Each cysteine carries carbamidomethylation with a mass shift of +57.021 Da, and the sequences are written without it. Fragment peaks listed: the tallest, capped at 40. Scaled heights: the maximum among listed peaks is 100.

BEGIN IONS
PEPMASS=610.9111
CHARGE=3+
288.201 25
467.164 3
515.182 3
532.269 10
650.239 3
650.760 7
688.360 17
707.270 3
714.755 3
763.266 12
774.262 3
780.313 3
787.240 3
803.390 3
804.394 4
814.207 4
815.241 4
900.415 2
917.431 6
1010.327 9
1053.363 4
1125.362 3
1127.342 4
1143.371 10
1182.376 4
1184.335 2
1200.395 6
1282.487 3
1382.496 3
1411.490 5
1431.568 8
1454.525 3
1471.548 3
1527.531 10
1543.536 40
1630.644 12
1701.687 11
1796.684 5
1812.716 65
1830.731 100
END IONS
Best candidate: EAAQMDMVNDGVEDLR with a calcium ion in place of two protons (+37.947 Da); the site is not settled, probability 0.90
Source protein: Glutathione S-transferase P 1 (Gstp1, P19157); Measured neutral mass: 1829.711 Da
Assignments: y2 288.20, y4 532.27, y6 688.36, y7 803.39, y8 917.43, y11^2 650.76, y12 1431.57, y13^2 780.31, y14 1630.64, y15 1701.69, b7 815.24, b10 1143.37, b11 1200.40, b14 1543.54, y8-17 900.42, y11-18 1282.49, y12-18^2 707.27, b9-18 1010.33, b10-18 1125.36, b11-18 1182.38, b13-17 1411.49, a7 787.24, p 1830.73

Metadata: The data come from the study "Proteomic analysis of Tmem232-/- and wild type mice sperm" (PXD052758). The biological material was derived from Mus musculus. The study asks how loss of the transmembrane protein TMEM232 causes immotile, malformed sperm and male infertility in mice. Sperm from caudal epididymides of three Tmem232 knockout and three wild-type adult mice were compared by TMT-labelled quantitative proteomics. Sample details: material: sperm from caudal epididymis; time: 8 weeks old; multiplexed genotypes: Tmem232 knockout and wild type. Digestion: trypsin. Instrument for these spectra: timsTOF Pro. Peaks come from MaxQuant's processed lists, in which most multiply charged fragments are given as 1+.